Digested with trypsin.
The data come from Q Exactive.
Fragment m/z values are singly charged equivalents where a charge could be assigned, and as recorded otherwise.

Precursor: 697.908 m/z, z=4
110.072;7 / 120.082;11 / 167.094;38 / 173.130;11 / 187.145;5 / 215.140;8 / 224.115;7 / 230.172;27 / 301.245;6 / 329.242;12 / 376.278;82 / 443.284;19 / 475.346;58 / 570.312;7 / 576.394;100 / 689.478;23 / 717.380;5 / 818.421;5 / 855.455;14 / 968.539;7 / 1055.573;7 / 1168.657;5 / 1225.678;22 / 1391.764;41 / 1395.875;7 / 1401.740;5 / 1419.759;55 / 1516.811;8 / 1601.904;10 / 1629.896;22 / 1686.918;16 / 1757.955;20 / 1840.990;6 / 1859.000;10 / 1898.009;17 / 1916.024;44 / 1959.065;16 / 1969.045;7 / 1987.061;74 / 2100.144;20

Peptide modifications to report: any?
Yes. What should be reported: a TMT 6/10/11-plex tag on the N-terminus, carbamidomethylation on H12 and a TMT 6/10/11-plex tag on K24.

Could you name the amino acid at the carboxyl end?
Lysine, symbol K.

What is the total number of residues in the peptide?
The peptide is 24 residues long.

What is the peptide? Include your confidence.
[TMT6plex]-VNPNGSGISLGH[Carbamidomethyl]PIGATGALITVK[TMT6plex] - high

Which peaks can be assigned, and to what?
110.072 Imm-H, 187.145 internal IT-CO, 215.140 internal IT, 230.172 whole tag, 301.245 a1, 329.242 b1, 376.278 y1, 443.284 b2, 475.346 y2, 576.394 y3, 689.478 y4, 855.455 b7, 968.539 b8, 1055.573 b9, 1168.657 b10, 1225.678 b11, 1391.764 a12, 1401.740 b12-H2O, 1419.759 b12, 1516.811 b13, 1601.904 a14, 1629.896 b14, 1686.918 b15, 1757.955 b16, 1840.990 b17-H2O, 1859.000 b17, 1898.009 b18-H2O, 1916.024 b18, 1959.065 a19, 1969.045 b19-H2O, 1987.061 b19, 2100.144 b20

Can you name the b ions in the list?
b1, b2, b7, b8, b9, b10, b11, b12, b13, b14, b15, b16, b17, b18, b19 and b20.